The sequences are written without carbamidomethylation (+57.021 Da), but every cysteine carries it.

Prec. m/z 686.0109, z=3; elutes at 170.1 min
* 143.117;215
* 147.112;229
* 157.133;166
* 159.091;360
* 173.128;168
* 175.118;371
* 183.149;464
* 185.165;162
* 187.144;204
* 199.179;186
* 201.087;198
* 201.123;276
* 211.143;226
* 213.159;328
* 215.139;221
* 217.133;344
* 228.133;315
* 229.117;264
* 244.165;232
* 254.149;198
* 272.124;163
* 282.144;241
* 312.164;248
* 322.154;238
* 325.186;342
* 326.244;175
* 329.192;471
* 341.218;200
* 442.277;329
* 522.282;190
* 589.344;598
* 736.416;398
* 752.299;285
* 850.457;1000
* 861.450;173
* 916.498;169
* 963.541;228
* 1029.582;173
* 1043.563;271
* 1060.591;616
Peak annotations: imm(W) (159.091), y1 (175.118), int PL-CO (183.149), int AE (201.087), int PL (211.143), int LN (228.133), int AEA (272.124), y3-NH3 (312.164), a2 (322.154), int PLN (325.186), y3 (329.192), y4 (442.277), y9-NH3²⁺ (522.282), y5 (589.344), y6 (736.416), b6 (752.299), y7 (850.457), y8 (963.541), y9-NH3 (1043.563), y9 (1060.591)
Top hit: WYAEAMPFPLNFFLPGR
P(correct): 0.99
Mods: none
Theoretical neutral mass: 2055.0077 Da
Error: +1.6 ppm
Cleavages seen: 9 of 16
From protein: Metaxin-1 (Mtx1, P47802)
Location: 126-142
Species: Mus musculus
Precursor neutral mass: 2055.011 Da
Residues whose order the peaks leave open: W1-M6, P7-F8, P15-G16

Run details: Source organism: Mus musculus. Experimental condition: genotype: wild type. Peptides were generated by digestion with trypsin. Fragmentation was carried out by HCD, with Q Exactive Plus as the instrument.